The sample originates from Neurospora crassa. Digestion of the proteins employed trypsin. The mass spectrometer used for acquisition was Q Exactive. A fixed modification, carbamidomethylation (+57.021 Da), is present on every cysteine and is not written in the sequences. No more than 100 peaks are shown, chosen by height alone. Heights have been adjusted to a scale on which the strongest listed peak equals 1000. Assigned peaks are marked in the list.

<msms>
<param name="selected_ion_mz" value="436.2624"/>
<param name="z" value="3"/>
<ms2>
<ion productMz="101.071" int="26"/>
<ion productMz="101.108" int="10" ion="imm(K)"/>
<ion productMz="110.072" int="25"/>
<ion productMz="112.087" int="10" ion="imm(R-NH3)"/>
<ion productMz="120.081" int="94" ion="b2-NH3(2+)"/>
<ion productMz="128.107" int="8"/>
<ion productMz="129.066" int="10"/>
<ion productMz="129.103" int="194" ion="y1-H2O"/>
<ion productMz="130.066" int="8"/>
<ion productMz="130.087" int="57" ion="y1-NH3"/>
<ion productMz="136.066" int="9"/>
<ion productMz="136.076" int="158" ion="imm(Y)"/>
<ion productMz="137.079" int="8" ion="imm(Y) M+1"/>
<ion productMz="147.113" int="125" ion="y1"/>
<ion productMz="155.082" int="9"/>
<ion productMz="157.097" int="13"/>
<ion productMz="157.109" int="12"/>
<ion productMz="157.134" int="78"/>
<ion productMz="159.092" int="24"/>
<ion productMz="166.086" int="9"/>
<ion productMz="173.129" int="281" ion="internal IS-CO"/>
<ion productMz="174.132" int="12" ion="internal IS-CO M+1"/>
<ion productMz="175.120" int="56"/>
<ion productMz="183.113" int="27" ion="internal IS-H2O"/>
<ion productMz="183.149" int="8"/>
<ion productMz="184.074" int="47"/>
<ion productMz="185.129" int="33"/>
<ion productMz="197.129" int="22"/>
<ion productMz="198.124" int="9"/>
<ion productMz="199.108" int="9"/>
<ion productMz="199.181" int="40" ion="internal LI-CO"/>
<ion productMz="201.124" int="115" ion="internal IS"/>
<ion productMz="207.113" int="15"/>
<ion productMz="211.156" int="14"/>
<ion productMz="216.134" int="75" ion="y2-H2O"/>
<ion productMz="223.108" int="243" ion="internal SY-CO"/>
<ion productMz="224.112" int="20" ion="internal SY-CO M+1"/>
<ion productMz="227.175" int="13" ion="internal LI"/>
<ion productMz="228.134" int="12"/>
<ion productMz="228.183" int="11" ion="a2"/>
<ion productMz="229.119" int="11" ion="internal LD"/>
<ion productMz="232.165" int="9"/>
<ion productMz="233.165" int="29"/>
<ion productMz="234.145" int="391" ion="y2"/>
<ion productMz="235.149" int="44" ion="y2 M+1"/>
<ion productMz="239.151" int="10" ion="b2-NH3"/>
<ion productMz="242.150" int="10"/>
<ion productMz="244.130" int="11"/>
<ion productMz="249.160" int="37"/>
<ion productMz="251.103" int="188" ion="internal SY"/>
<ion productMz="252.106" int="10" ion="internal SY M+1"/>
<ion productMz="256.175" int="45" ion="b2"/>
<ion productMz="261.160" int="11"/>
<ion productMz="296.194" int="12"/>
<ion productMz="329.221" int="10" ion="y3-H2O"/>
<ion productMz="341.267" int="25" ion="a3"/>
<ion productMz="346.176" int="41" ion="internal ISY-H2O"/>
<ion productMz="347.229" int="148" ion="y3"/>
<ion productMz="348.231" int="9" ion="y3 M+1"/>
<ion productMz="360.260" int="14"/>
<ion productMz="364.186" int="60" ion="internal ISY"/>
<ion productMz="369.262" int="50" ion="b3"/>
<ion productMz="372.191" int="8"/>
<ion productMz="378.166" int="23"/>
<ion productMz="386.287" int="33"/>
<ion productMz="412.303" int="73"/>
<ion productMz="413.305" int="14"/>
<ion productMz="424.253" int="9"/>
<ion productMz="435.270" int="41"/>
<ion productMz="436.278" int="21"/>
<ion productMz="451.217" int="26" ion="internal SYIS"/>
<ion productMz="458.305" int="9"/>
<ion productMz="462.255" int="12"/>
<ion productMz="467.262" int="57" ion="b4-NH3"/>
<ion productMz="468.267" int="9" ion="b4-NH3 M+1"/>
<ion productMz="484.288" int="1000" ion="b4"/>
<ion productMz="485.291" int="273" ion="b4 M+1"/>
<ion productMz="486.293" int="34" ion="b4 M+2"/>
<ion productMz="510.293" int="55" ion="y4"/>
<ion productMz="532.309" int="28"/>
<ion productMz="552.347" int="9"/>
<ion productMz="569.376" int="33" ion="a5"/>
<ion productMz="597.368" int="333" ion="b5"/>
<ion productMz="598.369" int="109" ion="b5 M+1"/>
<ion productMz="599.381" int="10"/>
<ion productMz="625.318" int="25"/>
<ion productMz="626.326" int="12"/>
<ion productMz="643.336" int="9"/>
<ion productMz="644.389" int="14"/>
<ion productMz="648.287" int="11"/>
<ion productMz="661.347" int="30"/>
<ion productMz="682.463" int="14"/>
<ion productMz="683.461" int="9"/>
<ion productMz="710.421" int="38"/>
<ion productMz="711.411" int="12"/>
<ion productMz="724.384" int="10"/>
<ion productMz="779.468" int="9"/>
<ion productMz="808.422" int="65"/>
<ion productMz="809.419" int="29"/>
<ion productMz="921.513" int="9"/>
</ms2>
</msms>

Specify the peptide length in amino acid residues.
Residues: 11.

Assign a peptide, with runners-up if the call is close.
RVLDLISYISK, almost certain, 99%